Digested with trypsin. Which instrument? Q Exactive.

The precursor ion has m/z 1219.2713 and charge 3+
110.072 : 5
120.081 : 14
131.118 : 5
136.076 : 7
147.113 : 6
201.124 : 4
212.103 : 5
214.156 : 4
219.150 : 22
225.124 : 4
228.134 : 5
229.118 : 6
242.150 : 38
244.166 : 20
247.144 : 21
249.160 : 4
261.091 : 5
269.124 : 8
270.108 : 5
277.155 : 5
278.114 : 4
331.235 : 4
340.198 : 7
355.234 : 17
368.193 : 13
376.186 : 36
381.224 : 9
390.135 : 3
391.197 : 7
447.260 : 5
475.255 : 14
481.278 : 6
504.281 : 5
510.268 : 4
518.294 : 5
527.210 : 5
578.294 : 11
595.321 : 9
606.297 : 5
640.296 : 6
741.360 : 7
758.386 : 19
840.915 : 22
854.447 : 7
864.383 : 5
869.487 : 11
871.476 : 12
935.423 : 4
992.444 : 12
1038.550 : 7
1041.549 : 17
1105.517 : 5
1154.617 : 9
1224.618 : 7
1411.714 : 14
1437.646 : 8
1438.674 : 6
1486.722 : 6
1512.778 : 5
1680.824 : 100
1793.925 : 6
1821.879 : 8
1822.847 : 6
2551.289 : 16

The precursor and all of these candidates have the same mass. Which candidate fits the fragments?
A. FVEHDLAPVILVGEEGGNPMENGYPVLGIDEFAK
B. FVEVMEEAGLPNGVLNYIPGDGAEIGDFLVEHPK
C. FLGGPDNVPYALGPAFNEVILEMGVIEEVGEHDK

B
Match counts for b and y ions: 4 for A, 20 for B and 2 for C.

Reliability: very high, 99%
Matched peaks: 147.113 [y1]; 244.166 [y2]; 381.224 [y3]; 510.268 [y4]; 869.487 [y7]; 1041.549 [y9]; 1154.617 [y10]; 1411.714 [y13]; 1680.824 [y16]; 840.915 [y16 2+]; 1793.925 [y17]; 2551.289 [y24]; 247.144 [b2]; 376.186 [b3]; 475.255 [b4]; 606.297 [b5]; 864.383 [b7]; 935.423 [b8]; 992.444 [b9]; 1105.517 [b10]; 219.150 [a2]; 447.260 [a4]; 201.124 [int. VE-CO]; 212.103 [int. PN]; 228.134 [int. LN]; 229.118 [int. VE]; 242.150 [int. AGL]; 249.160 [int. YI-CO]; 261.091 [int. ME]; 269.124 [int. PNG]; 270.108 [int. PGD]; 277.155 [int. YI]; 278.114 [int. NY]; 368.193 [int. PNGV]; 390.135 [int. MEE]; 391.197 [int. LNY]; 481.278 [int. PNGVL]; 504.281 [int. LNYI]; 527.210 [int. PGDGAE]; 595.321 [int. PNGVLN]; 110.072 [imm H]; 120.081 [imm F]; 136.076 [imm Y]